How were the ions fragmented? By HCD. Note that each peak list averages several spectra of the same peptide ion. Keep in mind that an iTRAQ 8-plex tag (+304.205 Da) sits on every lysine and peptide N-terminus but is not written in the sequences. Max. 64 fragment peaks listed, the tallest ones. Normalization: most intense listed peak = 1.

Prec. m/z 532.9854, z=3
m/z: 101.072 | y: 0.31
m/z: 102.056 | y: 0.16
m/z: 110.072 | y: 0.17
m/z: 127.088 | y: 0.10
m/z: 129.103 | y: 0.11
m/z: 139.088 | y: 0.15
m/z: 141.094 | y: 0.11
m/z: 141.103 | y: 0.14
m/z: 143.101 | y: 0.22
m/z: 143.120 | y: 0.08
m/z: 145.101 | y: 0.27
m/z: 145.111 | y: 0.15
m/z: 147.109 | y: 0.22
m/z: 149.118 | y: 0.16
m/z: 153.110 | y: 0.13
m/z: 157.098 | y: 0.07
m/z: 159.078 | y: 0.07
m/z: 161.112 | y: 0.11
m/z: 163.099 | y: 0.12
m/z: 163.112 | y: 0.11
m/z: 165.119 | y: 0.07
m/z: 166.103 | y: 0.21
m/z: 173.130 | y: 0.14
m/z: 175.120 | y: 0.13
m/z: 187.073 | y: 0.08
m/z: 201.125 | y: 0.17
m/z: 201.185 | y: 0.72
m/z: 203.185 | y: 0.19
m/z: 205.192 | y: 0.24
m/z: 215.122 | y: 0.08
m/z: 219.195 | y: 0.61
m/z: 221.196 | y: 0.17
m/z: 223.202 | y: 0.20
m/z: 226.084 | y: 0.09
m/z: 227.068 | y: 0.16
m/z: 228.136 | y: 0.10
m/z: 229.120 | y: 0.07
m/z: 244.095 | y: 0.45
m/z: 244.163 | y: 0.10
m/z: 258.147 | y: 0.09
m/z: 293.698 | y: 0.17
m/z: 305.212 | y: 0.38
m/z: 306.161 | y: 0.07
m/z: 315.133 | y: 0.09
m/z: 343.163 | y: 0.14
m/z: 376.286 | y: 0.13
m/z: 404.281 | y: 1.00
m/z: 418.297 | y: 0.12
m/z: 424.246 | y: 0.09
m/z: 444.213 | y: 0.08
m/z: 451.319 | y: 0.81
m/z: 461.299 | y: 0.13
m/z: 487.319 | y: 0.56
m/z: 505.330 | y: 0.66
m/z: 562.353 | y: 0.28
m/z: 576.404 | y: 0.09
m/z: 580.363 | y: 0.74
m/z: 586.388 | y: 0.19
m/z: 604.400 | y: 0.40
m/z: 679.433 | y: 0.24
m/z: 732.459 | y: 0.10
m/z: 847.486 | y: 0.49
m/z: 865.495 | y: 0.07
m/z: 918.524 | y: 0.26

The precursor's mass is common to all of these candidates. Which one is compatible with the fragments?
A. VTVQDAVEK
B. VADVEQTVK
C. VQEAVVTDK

VTVQDAVEK, option A. Looking at matched b and y ions, we get 10 for A, 2 for B and 2 for C.

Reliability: 99%
Fragment ions: 101.07 [imm. Q]; 102.06 [imm. E]; 159.08 [DA-CO internal]; 173.13 [TV-CO internal]; 187.07 [DA internal]; 201.13 [TV internal]; 228.14 [VQ internal]; 229.12 [VE internal]; 244.10 [QD internal]; 305.21 [intact tag]; 315.13 [QDA internal]; 343.16 [VQD internal]; 376.29 [a1]; 404.28 [b1]; 424.25 [y5-H2O 2+]; 444.21 [TVQD internal]; 451.32 [y1]; 487.32 [b2-H2O]; 505.33 [b2]; 562.35 [y2-H2O]; 576.40 [a3]; 580.36 [y2]; 586.39 [b3-H2O]; 604.40 [b3]; 679.43 [y3]; 732.46 [b4]; 847.49 [b5]; 865.50 [y5]; 918.52 [b6]